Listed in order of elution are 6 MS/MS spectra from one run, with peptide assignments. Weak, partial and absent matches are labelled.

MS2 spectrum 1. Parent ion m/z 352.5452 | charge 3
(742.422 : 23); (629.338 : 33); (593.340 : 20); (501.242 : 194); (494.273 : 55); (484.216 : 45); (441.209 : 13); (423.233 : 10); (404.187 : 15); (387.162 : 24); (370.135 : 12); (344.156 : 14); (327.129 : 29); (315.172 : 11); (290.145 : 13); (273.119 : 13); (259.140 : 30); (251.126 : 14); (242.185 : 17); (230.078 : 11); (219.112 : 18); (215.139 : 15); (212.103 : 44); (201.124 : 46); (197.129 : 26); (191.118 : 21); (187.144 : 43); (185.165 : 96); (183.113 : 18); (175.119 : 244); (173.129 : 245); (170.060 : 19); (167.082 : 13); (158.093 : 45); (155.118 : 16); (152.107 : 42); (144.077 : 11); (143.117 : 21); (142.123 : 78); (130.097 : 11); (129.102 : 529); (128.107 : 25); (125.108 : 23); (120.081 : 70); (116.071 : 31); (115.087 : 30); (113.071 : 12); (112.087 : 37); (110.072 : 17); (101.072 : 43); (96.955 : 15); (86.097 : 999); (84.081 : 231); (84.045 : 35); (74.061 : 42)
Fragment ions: [(175.119, "y1 +R"), (290.145, "y2 +D"), (404.187, "y3 +N"), (501.242, "y4 +P"), (251.126, "y4²⁺"), (629.338, "y5 +K"), (315.172, "y5²⁺"), (742.422, "y6 +L"), (215.139, "b2 +LT"), (158.093, "y1-NH3"), (273.119, "y2-NH3"), (387.162, "y3-NH3"), (484.216, "y4-NH3"), (197.129, "b2-H2O"), (187.144, "a2"), (173.129, "internal TV-CO"), (183.113, "internal TV-H2O"), (201.124, "internal TV"), (212.103, "internal PN"), (230.078, "internal ND"), (242.185, "internal LK"), (327.129, "internal PND"), (74.061, "imm(T)"), (84.081, "imm(K-NH3)"), (86.097, "imm(L/I)"), (112.087, "imm(R-NH3)")]
Candidate peptides:
1) LTVLKPNDR [0.99]

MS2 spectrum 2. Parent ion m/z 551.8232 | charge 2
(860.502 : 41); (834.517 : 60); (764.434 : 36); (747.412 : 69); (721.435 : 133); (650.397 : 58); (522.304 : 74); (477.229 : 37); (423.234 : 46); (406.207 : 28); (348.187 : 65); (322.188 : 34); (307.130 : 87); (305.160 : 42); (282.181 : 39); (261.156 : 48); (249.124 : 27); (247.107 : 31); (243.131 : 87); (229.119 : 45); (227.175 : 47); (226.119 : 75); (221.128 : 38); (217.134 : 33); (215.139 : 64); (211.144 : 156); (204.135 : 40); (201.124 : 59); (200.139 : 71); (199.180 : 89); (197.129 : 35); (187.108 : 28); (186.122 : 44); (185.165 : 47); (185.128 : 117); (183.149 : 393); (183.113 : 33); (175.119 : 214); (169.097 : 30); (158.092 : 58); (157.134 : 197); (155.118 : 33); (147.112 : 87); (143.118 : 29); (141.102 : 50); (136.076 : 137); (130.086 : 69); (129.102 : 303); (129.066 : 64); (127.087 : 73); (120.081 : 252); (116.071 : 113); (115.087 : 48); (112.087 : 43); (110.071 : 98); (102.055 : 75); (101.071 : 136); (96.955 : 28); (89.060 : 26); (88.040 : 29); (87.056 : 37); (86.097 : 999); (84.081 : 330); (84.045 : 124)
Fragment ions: none
Candidate peptides: unknown

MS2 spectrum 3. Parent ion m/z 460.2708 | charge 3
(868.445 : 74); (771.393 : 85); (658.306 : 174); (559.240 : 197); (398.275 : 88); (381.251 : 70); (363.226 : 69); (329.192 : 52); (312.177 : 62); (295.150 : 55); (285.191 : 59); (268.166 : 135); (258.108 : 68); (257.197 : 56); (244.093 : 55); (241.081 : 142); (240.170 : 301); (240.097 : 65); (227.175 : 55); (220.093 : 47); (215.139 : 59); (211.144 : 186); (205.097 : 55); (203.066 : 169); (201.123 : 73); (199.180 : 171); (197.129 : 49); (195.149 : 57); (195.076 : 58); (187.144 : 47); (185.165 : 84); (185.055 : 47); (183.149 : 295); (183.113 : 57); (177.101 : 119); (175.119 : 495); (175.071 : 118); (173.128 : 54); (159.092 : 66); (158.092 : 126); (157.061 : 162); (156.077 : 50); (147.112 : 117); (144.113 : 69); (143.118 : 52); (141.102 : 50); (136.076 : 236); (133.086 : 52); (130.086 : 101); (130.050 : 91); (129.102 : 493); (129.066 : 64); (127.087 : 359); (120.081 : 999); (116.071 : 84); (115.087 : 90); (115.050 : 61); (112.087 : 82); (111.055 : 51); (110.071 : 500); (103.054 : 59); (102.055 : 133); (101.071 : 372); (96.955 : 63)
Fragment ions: [(175.119, "y1 +R"), (312.177, "y2 +H"), (559.240, "y4 +SC(+57.02)"), (658.306, "y5 +V"), (771.393, "y6 +L"), (868.445, "y7 +P"), (285.191, "b2 +K(+43.01)L"), (398.275, "b3 +L"), (158.092, "y1-NH3"), (295.150, "y2-NH3"), (268.166, "b2-NH3"), (381.251, "b3-NH3"), (144.113, "a1"), (257.197, "a2"), (110.071, "imm(H)"), (112.087, "imm(R-NH3)")]
Candidate peptides:
1) K(+43.01)LLLPLVSC(+57.02)HR [0.65]
2) (+43.01)-KLLLPLVSC(+57.02)HR [0.05]
The fragments leave the site open.

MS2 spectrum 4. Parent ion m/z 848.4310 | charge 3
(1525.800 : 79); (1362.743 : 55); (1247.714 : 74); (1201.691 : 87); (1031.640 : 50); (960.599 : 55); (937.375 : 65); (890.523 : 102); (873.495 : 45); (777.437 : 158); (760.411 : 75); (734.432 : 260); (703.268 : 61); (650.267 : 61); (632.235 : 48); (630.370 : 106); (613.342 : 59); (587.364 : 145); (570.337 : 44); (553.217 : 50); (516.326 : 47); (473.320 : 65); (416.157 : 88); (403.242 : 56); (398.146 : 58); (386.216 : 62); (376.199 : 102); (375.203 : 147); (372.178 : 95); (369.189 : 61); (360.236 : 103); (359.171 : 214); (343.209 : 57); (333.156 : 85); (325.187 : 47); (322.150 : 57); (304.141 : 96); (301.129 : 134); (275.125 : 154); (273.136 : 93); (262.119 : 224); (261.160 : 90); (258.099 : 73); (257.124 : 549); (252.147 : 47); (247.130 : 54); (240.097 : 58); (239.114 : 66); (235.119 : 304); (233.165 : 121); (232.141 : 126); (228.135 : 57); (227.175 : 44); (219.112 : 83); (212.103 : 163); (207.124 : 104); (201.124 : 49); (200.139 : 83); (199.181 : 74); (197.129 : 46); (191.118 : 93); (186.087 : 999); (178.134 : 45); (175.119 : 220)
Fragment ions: none
Candidate peptides: unknown

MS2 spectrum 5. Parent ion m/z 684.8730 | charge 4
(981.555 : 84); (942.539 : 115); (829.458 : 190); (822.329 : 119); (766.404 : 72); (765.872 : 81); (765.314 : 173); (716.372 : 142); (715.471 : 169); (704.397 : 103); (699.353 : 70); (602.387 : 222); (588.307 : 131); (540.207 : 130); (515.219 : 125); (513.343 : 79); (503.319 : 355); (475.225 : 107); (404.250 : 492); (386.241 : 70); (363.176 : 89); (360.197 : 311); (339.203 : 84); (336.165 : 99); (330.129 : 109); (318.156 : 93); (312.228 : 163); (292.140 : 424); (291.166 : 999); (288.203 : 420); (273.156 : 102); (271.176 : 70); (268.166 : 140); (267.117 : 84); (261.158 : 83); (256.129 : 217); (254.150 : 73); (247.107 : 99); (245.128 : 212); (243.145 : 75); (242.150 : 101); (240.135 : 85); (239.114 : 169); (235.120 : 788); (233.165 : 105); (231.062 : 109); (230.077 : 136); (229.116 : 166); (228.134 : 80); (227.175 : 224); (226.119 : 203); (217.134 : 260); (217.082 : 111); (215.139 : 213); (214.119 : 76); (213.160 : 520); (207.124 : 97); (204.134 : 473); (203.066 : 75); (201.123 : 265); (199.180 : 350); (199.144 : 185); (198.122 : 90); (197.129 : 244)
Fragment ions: [(204.134, "y2 +GK"), (291.166, "y3 +S"), (404.250, "y4 +L"), (503.319, "y5 +V"), (602.387, "y6 +V"), (715.471, "y7 +L"), (273.156, "b2 +SK(+57.02)"), (981.555, "b8"), (386.241, "y4-H2O"), (256.129, "b2-NH3"), (312.228, "internal LVV"), (318.156, "internal PHT-H2O"), (336.165, "internal PHT"), (339.203, "internal LPQ"), (363.176, "internal PQH")]
Candidate peptides:
1) SK(+57.02)PHTIFLPQHTDADYILVVLSGK [0.20]
2) SKPH(+57.02)TIFLPQHTDADYILVVLSGK [0.10]
3) (+57.02)-SKPHTIFLPQHTDADYILVVLSGK [0.05]
The fragments leave the site open.

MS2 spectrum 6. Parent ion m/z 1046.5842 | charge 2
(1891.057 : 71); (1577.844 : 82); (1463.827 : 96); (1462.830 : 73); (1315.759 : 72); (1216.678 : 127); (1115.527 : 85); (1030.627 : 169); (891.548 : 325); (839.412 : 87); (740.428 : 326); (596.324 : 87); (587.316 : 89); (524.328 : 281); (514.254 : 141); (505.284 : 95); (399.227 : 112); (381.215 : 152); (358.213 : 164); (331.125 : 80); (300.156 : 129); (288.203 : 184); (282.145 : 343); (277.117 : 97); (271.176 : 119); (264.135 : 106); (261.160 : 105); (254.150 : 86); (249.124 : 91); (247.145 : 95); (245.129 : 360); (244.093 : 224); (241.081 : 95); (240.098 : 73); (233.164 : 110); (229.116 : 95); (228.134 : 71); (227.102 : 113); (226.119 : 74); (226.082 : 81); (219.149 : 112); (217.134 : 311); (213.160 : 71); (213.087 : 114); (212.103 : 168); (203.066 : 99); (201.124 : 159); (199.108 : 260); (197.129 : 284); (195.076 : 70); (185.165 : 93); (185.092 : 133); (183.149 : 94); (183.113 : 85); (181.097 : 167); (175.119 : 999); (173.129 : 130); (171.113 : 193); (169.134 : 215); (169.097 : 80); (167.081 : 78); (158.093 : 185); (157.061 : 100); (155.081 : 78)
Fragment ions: [(175.119, "y1 +R"), (288.203, "y2 +I"), (891.548, "y7"), (740.428, "y12²⁺"), (197.129, "b2 +VP"), (399.227, "b4 +TT"), (158.093, "y1-NH3"), (271.176, "y2-NH3"), (1030.627, "y8-NH3"), (1216.678, "y10-NH3"), (1315.759, "y11-NH3"), (1462.830, "y12-NH3"), (1577.844, "y13-NH3"), (381.215, "b4-H2O"), (169.134, "a2"), (282.145, "internal PTT-H2O"), (300.156, "internal PTT"), (358.213, "internal PFL"), (505.284, "internal PFLF"), (514.254, "internal PTTVD"), (1463.827, "y12-NH3+i")]
Candidate peptides:
1) VPTTVDFVADRPFLFVIR [0.90]

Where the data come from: For digestion, trypsin was used. The fragments were produced by HCD.